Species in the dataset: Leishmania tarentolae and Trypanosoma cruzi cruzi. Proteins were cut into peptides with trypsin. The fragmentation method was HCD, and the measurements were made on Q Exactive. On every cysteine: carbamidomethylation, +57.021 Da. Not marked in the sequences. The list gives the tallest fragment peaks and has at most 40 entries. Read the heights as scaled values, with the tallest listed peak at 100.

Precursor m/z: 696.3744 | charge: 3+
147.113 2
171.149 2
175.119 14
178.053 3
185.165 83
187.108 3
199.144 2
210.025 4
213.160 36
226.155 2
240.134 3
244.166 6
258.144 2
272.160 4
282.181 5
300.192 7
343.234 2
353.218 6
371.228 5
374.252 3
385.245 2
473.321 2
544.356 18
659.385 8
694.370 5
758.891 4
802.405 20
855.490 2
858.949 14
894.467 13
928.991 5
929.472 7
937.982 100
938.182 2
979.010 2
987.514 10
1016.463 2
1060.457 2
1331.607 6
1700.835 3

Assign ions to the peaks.
m/z 175.119: y1 +R
m/z 374.252: y3 +AK
m/z 473.321: y4 +V
m/z 544.356: y5 +A
m/z 659.385: y6 +D
m/z 694.370: y12 2+
m/z 758.891: y13 2+ +E
m/z 802.405: y14 2+ +S
m/z 858.949: y15 2+ +L
m/z 894.467: y16 2+ +A
m/z 937.982: y17 2+ +S
m/z 987.514: y18 2+ +V
m/z 213.160: b2 +IV
m/z 300.192: b3 +S
m/z 371.228: b4 +A
m/z 929.472: y17-NH3 2+
m/z 979.010: y18-NH3 2+
m/z 282.181: b3-H2O
m/z 353.218: b4-H2O
m/z 185.165: a2
m/z 343.234: a4
m/z 187.108: int VS
m/z 240.134: int VSA-H2O
m/z 258.144: int VSA
m/z 272.160: int SAL

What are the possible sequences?
IVSALSENREESIDAVAKR
ID confidence: confident, 99%

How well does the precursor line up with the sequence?
The theoretical value, m/z 696.3746, yields a relative error of -0.2 ppm.

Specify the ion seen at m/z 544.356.
The peak at m/z 544.356 comes from y5, that is, the last 5 residues (AVAKR), charge 1+.

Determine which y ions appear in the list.
y1, y3, y4, y5, y6, y12, y13, y14, y15, y16, y17 and y18.